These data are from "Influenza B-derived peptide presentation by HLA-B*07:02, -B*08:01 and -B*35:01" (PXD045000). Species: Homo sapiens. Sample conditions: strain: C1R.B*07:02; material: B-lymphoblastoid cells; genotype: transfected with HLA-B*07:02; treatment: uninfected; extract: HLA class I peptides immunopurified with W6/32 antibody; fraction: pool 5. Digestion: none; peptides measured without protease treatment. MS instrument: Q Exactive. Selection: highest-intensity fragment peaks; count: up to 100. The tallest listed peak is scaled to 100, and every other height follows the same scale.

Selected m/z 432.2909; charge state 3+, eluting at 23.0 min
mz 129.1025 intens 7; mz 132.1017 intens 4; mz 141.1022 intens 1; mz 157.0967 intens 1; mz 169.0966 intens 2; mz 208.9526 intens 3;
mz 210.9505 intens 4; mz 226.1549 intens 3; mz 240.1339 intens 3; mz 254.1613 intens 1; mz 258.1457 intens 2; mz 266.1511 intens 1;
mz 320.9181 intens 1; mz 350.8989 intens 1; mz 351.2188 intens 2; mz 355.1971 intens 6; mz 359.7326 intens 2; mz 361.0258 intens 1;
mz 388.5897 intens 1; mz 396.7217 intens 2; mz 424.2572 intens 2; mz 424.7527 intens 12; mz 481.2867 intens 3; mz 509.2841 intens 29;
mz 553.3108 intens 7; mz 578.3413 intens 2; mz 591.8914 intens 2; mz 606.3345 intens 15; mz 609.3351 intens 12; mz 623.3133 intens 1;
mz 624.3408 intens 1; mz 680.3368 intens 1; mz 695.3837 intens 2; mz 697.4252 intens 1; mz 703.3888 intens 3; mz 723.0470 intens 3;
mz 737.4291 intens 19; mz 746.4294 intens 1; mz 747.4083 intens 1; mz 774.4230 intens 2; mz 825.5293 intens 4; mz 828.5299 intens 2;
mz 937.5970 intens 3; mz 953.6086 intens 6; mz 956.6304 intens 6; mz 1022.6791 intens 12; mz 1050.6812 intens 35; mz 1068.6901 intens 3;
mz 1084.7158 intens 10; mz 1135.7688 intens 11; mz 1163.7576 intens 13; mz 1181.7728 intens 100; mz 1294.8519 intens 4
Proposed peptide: IPKKVRKEALL 99%
Error: +0.9 ppm; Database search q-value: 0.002; Source protein: Dipeptidyl peptidase 9 (DPP9, Q86TI2); Position in protein: 91-101; Taxon: Homo sapiens; Observed mass: 1293.851 Da
Fragment annotation: y1 = 132.1017, int(PK) = 226.1549, int(KE-H2O) = 240.1339, int(KE) = 258.1457, y7 = 828.5299, y8 = 956.6304, a9 = 1022.6791, b9 = 1050.6812, y9 = 1084.7158, a10 = 1135.7688, b10 = 1163.7576, y10 = 1181.7728, precursor = 1294.8519